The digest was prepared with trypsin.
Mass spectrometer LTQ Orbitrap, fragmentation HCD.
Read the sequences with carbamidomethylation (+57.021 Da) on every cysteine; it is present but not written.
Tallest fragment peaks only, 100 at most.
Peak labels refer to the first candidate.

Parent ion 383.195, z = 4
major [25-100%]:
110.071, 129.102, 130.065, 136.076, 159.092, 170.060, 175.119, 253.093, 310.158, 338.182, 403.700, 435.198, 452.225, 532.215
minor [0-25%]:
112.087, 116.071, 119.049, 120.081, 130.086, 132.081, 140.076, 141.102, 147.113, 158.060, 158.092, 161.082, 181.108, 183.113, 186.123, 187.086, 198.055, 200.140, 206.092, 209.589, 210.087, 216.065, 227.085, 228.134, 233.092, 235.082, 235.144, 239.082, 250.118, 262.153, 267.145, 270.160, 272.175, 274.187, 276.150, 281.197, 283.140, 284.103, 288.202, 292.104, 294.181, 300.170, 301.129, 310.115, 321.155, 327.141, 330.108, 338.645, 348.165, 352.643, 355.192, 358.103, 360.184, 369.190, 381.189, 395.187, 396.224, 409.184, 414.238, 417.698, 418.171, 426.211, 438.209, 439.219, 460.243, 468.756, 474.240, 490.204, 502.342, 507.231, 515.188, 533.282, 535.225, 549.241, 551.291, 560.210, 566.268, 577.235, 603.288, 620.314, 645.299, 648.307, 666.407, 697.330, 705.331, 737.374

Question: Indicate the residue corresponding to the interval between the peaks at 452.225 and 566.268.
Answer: They sit 114.043 apart, and that matches asparagine (N) (residue mass 114.043).

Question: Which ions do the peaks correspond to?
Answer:
y1 175.119
y2 338.182
y3 452.225
y4 566.268
b2 253.093
b3 310.115
b4 438.209
b5 551.291
b5++ 276.150
b6 737.374
b6++ 369.190
b7++ 426.211
b9+++ 360.184
y1-NH3 158.092
y2-NH3 321.155
y2-NH3++ 161.082
y3-NH3 435.198
y4-NH3 549.241
b2-H2O 235.082
b3-H2O 292.104
b5-H2O 533.282
b5-H2O++ 267.145
b7-NH3++ 417.698
b8-NH3++ 474.240
int(GK) 186.123
int(NL-CO) 200.140
int(NL) 228.134
int(LW-CO) 272.175
int(LW) 300.170
int(WN) 301.129
int(DGKL) 414.238
imm H 110.071
imm R-NH3 112.087
imm Y 136.076
imm W 159.092

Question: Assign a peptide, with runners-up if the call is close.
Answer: HDGKLWNLNNYR
Confidence: 99%

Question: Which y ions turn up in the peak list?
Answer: y1, y2, y3 and y4.

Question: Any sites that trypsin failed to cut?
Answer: 1: after K4.

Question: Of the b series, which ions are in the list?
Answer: b2, b3, b4, b5, b6, b7 and b9.